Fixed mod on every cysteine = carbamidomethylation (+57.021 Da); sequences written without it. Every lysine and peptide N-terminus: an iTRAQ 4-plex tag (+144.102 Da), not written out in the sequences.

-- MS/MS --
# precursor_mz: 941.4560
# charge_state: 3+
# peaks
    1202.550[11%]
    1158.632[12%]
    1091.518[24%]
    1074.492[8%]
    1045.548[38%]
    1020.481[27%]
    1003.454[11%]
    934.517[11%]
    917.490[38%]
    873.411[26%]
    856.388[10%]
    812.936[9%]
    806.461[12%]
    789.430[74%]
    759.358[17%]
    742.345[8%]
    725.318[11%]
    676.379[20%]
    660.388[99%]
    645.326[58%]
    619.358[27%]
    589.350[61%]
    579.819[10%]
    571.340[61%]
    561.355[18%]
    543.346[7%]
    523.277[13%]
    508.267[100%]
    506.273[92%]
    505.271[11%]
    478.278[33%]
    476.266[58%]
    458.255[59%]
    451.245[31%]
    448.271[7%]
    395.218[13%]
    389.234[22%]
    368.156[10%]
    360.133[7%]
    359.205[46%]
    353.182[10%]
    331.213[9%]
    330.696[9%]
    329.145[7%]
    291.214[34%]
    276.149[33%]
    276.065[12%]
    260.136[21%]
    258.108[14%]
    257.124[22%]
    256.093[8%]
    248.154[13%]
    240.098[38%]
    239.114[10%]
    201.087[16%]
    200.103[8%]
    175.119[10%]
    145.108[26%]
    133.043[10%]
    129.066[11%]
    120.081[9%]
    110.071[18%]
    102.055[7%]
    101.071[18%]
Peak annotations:
* 291.214 = y(1) +K
* 451.245 = y(2) +C
* 508.267 = y(3) +G
* 645.326 = y(4) +H
* 873.411 = y(6) +NN
* 1020.481 = y(7) +F
* 1091.518 = y(8) +A
* 276.149 = b(1) +M
* 389.234 = b(2) +L
* 476.266 = b(3) +S
* 589.350 = b(4) +L
* 660.388 = b(5) +A
* 789.430 = b(6) +E
* 917.490 = b(7) +Q
* 1045.548 = b(8) +Q
* 1158.632 = b(9) +L
* 742.345 = y(5)-NH3
* 856.388 = y(6)-NH3
* 1003.454 = y(7)-NH3
* 1074.492 = y(8)-NH3
* 1202.550 = y(9)-NH3
* 458.255 = b(3)-H2O
* 571.340 = b(4)-H2O
* 248.154 = a(1)
* 448.271 = a(3)
* 561.355 = a(4)
* 200.103 = int(AQ)
* 201.087 = int(AE)
* 240.098 = int(EQ-H2O)
* 257.124 = int(QQ)
* 258.108 = int(EQ)
* 276.065 = int(DC)
* 329.145 = int(AEQ)
* 360.133 = int(CAQ)
* 101.071 = Q immonium
* 102.055 = E immonium
* 110.071 = H immonium
* 120.081 = F immonium
* 133.043 = C(cam) immonium
* 145.108 = cleaved tag
Top hit: MLSLAEQQLVDCAQAFNNHGCK
Posterior probability: 0.99
Other candidates: -
Formula: C113[13C]6H192N34[15N]2O37S3
Share of listed intensity explained: 73%
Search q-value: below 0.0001
Protein match: Pro-cathepsin H (Ctsh, P49935)
Taxon: Mus musculus

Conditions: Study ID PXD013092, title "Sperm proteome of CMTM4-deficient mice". Taxonomy: Mus musculus. Sample conditions: material: sperm; itraq mix: Cmtm4 knockout and wild type. The protein sample was treated with trypsin for digestion. Source instrument: Q Exactive.